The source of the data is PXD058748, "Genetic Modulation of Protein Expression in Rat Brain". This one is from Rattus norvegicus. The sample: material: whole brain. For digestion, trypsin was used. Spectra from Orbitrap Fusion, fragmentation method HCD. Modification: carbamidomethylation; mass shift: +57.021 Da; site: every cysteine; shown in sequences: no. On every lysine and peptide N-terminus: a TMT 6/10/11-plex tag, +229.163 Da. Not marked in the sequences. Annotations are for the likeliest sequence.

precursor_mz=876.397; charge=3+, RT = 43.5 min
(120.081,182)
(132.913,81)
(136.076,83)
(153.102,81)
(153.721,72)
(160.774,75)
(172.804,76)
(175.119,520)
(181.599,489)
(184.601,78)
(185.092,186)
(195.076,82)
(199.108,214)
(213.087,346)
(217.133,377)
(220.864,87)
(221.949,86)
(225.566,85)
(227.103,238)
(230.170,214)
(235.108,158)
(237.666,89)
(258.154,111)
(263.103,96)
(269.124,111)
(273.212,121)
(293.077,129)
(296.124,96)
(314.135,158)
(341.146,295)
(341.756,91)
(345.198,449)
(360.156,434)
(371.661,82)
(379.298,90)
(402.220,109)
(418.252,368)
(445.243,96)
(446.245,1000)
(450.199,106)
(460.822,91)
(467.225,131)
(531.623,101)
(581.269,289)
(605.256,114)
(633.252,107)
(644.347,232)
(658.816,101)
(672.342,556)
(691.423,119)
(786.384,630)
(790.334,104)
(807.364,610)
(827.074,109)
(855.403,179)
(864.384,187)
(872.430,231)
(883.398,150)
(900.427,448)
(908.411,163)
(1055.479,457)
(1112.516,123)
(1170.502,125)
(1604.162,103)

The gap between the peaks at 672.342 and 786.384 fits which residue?
gap=114.042; residue=asparagine (N); residue mass=114.043

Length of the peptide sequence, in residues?
The peptide is 20 residues long.

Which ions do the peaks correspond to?
175.119 y1 +R; 467.225 y3 +YE; 581.269 y4 +N; 807.364 y6 +PE; 908.411 y7 +T; 1055.479 y8 +F; 1170.502 y9 +D; 864.384 y14^2; 345.198 b1 +D; 446.245 b2 +T; 672.342 b4 +PE; 786.384 b5 +N; 900.427 b6 +N; 1112.516 b8 +PD; 450.199 y3-NH3; 790.334 y6-NH3; 883.398 b6-NH3; 418.252 a2; 644.347 a4; 872.430 a6; 185.092 internal-PD-CO; 199.108 internal-TP; 213.087 internal-PD; 227.103 internal-PE; 235.108 internal-FD-CO; 263.103 internal-FD; 296.124 internal-PDT-H2O; 314.135 internal-PDT; 341.146 internal-PEN; 360.156 internal-PFD; 633.252 internal-PENYE; 120.081 Imm-F; 136.076 Imm-Y; 230.170 whole tag

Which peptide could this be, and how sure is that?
{"DTPENNPDTPFDFTPENYER": 0.99}

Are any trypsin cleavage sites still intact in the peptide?
None present.

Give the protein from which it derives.
NADH dehydrogenase [ubiquinone] flavoprotein 2, mitochondrial (Ndufv2, P19234), residues 42 to 61.